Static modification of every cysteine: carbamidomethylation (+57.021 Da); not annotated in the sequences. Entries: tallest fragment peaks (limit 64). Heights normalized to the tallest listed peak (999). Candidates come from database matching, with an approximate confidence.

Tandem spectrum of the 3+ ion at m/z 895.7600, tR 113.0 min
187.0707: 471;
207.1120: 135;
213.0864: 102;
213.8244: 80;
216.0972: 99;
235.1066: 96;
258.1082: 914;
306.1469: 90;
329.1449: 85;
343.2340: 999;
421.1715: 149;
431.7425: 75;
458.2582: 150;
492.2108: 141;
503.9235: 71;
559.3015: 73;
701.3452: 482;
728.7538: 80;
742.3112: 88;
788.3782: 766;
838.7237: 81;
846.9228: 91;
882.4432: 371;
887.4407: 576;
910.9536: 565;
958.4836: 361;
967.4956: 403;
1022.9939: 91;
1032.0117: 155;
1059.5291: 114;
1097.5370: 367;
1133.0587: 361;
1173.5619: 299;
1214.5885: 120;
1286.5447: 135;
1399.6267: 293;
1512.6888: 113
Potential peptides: {"DAAYAMELGADGVLLNTAVSGADDPVK + a sodium ion in place of a proton (+21.982 Da) (site open)": 0.90}
Organism: Bacillus subtilis
Fragment annotation:
ion	m/z
b2	187.0707
int. AY-CO	207.1120
int. DP	213.0864
int. NT	216.0972
int. AY	235.1066
b3	258.1082
int. AAY	306.1469
y3	343.2340
b4	421.1715
y4	458.2582
b5	492.2108
y7	701.3452
y8	788.3782
y17++	846.9228
y18++	882.4432
y9	887.4407
y19++	910.9536
y10	958.4836
y20++	967.4956
y21++	1032.0117
y11	1059.5291
y22++	1097.5370
y23++	1133.0587
y24++	1214.5885
b13	1286.5447
b14	1399.6267
b15	1512.6888

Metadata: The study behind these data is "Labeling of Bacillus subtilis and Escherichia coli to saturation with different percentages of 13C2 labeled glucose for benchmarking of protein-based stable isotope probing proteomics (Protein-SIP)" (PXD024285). The study covers Escherichia coli and Bacillus subtilis subsp. subtilis 6051-HGW. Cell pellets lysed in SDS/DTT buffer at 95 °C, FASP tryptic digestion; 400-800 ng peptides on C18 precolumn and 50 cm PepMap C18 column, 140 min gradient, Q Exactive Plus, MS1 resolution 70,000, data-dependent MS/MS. The sample: strain: ATCC 6051; material: cells; medium: Bacillus minimal medium with glucose; treatment: glucose-2-13C labeling; dose: 0% 13C2 glucose (natural abundance). Protease for the digest: trypsin. Data were collected with HCD fragmentation on Q Exactive Plus.